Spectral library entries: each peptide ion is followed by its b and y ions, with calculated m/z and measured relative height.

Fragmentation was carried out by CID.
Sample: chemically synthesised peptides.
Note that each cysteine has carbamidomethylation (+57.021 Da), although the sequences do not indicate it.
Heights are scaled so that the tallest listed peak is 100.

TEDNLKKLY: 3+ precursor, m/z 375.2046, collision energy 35
182.081	3	y1
212.134	1	y3^2
231.098	8	b2
276.181	1	y4^2
295.165	1	y2
332.723	1	y5^2
346.124	1	b3
351.177	1	b6^2
389.745	5	y6^2
415.224	1	b7^2
423.260	1	y3
447.258	100	y7^2
460.167	1	b4
471.766	4	b8^2
511.779	87	y8^2
551.355	1	y4
573.251	1	b5
664.439	1	y5
701.346	1	b6
778.482	1	y6
829.441	1	b7
893.509	1	y7

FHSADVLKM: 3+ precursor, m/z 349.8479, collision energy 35
143.071	1	b2^2
150.058	6	y1
196.122	11	y3^2
222.106	2	b4^2
245.657	23	y4^2
278.153	20	y2
279.619	34	b5^2
285.135	4	b2
303.170	7	y5^2
329.153	58	b6^2
372.167	4	b3
382.205	1	y7^2
385.695	7	b7^2
391.237	100	y3
443.204	6	b4
449.743	9	b8^2
490.306	18	y4
558.231	41	b5
605.333	2	y5
657.299	9	b6
770.383	2	b7

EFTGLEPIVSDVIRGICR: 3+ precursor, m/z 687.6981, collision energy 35
253.131	1	y4^2
277.118	2	b2
331.182	1	y5^2
335.150	1	y2
378.166	1	b3
387.724	1	y6^2
435.187	1	b4
437.258	3	y7^2
448.234	1	y3
494.771	1	y8^2
505.255	1	y4
538.287	3	y9^2
548.271	2	b5
587.822	4	y10^2
644.364	2	y11^2
661.356	3	y5
692.890	19	y12^2
757.411	100	y13^2
774.367	1	b7
774.440	1	y6
807.430	1	b15^2
813.953	18	y14^2
842.464	33	y15^2
873.509	1	y7
887.451	1	b8
892.988	31	y16^2
966.522	1	y17^2
986.519	1	b9
988.536	1	y8
1073.551	1	b10
1075.568	1	y9
1174.636	1	y10
1188.578	1	b11
1287.647	1	b12
1287.720	1	y11
1384.773	1	y12

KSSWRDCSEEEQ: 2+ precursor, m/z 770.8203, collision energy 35
276.119	2	y2
303.166	1	b3
405.162	2	y3
489.246	1	b4
504.222	1	b8^2
526.701	1	y8^2
534.204	1	y4
568.743	7	b9^2
619.741	2	y9^2
621.236	4	y5
633.264	19	b10^2
645.347	7	b5
663.257	5	y10^2
697.786	100	b11^2
706.773	11	y11^2
760.374	23	b6
781.267	4	y6
896.294	2	y7
920.404	4	b7
1007.436	2	b8
1052.395	4	y8
1136.479	17	b9
1238.474	3	y9
1265.521	16	b10
1325.506	9	y10
1394.564	13	b11
1412.538	19	y11

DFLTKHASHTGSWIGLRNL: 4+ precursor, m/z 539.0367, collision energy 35
201.627	1	y3^2
246.145	1	y2
248.134	1	b6^3
258.169	1	y4^2
303.168	1	b5^2
346.510	1	b9^3
371.698	1	b6^2
376.187	1	b3
380.193	1	b10^3
402.246	6	y3
407.216	1	b7^2
418.563	1	y11^3
428.211	1	b12^3
447.574	1	y12^3
477.234	1	b4
479.777	2	y8^2
508.288	1	y9^2
515.330	11	y4
519.262	60	b9^2
527.932	4	b14^3
558.812	1	y10^2
559.638	1	y15^3
569.786	1	b10^2
572.352	100	y5
593.320	1	y16^3
598.296	1	b11^2
605.329	1	b5
627.341	1	y11^2
631.015	5	y17^3
636.667	6	b17^3
641.812	5	b12^2
670.857	2	y12^2
685.436	7	y6
706.376	5	y13^2
734.852	77	b13^2
742.388	7	b6
791.394	23	b14^2
813.425	1	b7
819.905	10	b15^2
871.515	1	y7
876.447	1	b16^2
889.476	1	y16^2
900.457	1	b8
954.497	1	b17^2
958.547	1	y8
1011.519	1	b18^2
1015.568	1	y9
1019.553	1	y18^2
1037.516	1	b9
1138.564	1	b10
1195.585	1	b11
1253.675	1	y11
1340.707	1	y12

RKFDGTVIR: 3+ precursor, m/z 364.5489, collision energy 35
143.105	1	b2^2
175.119	9	y1
194.139	3	y3^2
216.640	4	b3^2
244.663	7	y4^2
273.174	1	y5^2
274.153	39	b4^2
285.203	4	b2
288.203	30	y2
353.188	100	b6^2
387.271	27	y3
402.722	3	b7^2
404.222	2	y7^2
432.272	5	b3
459.264	2	b8^2
468.269	3	y8^2
488.319	9	y4
545.341	25	y5
547.299	5	b4
604.320	3	b5
660.367	2	y6
705.368	1	b6
804.436	1	b7
807.436	1	y7

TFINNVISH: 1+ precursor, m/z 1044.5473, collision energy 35
356.193	19	y3
362.207	2	b3
455.261	20	y4
476.250	10	b4
569.304	20	y5
590.293	15	b5
683.347	36	y6
689.362	100	b6
796.431	35	y7
802.446	70	b7
889.478	54	b8
943.500	7	y8

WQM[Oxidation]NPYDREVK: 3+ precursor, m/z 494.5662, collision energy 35
147.113	3	y1
188.116	1	y3^2
246.181	33	y2
266.166	6	y4^2
315.145	12	b2
323.680	1	y5^2
375.224	1	y3
405.211	3	y6^2
453.738	10	y7^2
462.181	27	b3
510.759	13	y8^2
531.325	4	y4
554.237	4	b8^2
576.224	4	b4
584.277	100	y9^2
618.759	72	b9^2
646.352	6	y5
648.306	58	y10^2
668.293	9	b10^2
673.276	2	b5
809.415	1	y6
836.340	1	b6
906.468	1	y7
951.367	3	b7
1020.511	1	y8
1107.468	1	b8
1167.546	1	y9
1236.510	1	b9

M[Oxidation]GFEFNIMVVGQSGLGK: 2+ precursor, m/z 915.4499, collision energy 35
317.218	2	y3
352.133	7	b3
373.214	5	y8^2
374.240	16	y4
461.272	16	y5
481.175	8	b4
488.268	2	y10^2
589.330	7	y6
601.832	2	y12^2
628.244	12	b5
646.352	100	y7
675.366	4	y13^2
742.286	7	b6
745.420	59	y8
841.932	7	y16^2
844.489	38	y9
855.371	26	b7
975.529	54	y10
986.411	12	b8
1085.479	28	b9
1088.613	15	y11
1184.548	57	b10
1202.656	26	y12
1241.569	7	b11
1349.725	27	y13
1369.628	15	b12
1456.660	9	b13
1478.767	16	y14
1513.681	3	b14
1625.836	1	y15
1626.766	14	b15
1682.857	6	y16
1683.787	7	b16